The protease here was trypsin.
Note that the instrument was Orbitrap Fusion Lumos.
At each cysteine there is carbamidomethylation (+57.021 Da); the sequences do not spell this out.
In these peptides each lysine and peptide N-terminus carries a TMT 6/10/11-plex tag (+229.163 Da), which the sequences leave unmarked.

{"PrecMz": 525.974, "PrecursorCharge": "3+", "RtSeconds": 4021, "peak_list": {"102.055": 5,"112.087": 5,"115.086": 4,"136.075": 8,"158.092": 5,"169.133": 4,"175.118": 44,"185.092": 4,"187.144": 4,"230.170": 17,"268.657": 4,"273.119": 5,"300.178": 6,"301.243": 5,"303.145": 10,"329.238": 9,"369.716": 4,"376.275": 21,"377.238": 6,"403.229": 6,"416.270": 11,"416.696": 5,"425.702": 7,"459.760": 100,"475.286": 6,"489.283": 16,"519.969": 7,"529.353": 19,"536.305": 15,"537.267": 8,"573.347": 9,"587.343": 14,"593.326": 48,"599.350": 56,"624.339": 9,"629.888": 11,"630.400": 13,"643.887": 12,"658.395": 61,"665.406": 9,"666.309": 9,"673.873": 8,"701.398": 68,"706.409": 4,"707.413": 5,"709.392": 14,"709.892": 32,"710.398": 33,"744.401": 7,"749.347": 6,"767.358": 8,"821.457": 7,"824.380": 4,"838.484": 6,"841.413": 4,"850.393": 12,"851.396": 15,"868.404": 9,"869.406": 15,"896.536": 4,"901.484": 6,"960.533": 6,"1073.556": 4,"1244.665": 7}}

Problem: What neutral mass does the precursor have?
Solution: The value is 1574.900 Da, the product of (m/z − 1.00728) and 3.

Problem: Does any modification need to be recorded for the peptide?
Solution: No, nothing to report.

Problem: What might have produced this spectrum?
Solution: VSLEYRPVIDR (very strong, 99%)

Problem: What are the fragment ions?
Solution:
175.12: y1
403.23: y3
599.35: y5
300.18: y5^2
459.76: y7^2
624.34: y10^2
329.24: b1
416.27: b2
529.35: b3
658.40: b4
821.46: b5
489.28: b6^2
587.34: b8^2
643.89: b9^2
701.40: b10^2
158.09: y1-NH3
273.12: y2-NH3
369.72: y6-NH3^2
901.48: y7-NH3
960.53: b6-NH3
301.24: a1
630.40: a4
519.97: prec-H2O^3
102.06: imm(E)
112.09: imm(R-NH3)
136.08: imm(Y)
230.17: tag ion

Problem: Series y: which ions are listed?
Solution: y1, y3, y5, y7 and y10.